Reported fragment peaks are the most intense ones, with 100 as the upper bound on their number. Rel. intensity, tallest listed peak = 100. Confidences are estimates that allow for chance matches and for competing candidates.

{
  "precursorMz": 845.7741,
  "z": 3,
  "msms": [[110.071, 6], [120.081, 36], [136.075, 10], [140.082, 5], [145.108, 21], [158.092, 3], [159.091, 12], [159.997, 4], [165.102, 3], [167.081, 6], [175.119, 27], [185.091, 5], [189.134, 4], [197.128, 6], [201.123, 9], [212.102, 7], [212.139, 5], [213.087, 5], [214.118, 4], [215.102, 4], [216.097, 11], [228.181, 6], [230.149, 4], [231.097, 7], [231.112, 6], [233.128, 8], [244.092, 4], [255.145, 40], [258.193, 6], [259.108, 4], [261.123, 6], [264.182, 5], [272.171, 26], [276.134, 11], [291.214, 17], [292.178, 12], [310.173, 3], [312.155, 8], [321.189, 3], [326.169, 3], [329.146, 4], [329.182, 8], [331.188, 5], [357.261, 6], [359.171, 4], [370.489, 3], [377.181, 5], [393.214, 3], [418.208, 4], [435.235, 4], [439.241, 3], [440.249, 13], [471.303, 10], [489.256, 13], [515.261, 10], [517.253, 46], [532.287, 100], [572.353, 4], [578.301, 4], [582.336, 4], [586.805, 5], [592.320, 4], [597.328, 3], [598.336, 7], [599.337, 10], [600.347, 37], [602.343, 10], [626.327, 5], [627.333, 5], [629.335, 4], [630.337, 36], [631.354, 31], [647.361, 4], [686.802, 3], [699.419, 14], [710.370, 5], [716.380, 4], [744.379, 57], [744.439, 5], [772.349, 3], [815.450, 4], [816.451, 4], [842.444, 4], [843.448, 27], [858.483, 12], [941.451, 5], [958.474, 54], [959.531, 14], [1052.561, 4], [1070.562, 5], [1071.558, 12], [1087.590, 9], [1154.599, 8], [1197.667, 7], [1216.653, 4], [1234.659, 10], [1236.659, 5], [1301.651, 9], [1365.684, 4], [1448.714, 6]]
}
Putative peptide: (itraq4)-FD(-h2o)GALNVDLTEFQTNLVPYPR
Estimated probability: 85%
Other contenders: nothing close
Calculated monoisotopic mass: 2534.2927 Da
Intensity explained: 71%
Backbone bonds with an ion: 17 of 20
Observed mass: 2534.300 Da
Peak annotations:
Imm-F: 120.08
Imm-Y: 136.08
cleaved tag: 145.11
y1-NH3+: 158.09
y1+: 175.12
int. VP: 197.13
int. TE-H2O: 213.09
int. NV: 214.12
int. VD: 215.10
int. TN: 216.10
int. TE: 231.10
int. PY-CO: 233.13
y2-NH3+: 255.15
int. PY: 261.12
a1+: 264.18
y2+: 272.17
int. FQ: 276.13
b1+: 292.18
int. NVD: 329.15
int. TNL: 329.18
int. FQT-H2O: 359.17
int. FQT: 377.18
y3-NH3+: 418.21
y3+: 435.24
a4+: 489.26
y4-NH3+: 515.26
b4+: 517.25
y4+: 532.29
a5+: 602.34
b5+: 630.34
y5+: 631.35
a6+: 716.38
b6+: 744.38
y6+: 744.44
a7+: 815.45
a7+ isotope: 816.45
b7+: 843.45
y7+: 858.48
b8-NH3+: 941.45
b8+: 958.47
y8+: 959.53
y9-NH3+: 1070.56
b9+: 1071.56
y9+: 1087.59
b10-H2O+: 1154.60
y10-H2O+: 1216.65
y10+: 1234.66
b11+: 1301.65
b12+: 1448.71

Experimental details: The sample is from Mus musculus. The sample: material: sperm; itraq mix: Cmtm4 knockout and wild type. Protein digestion was performed with trypsin. Spectra from Q Exactive.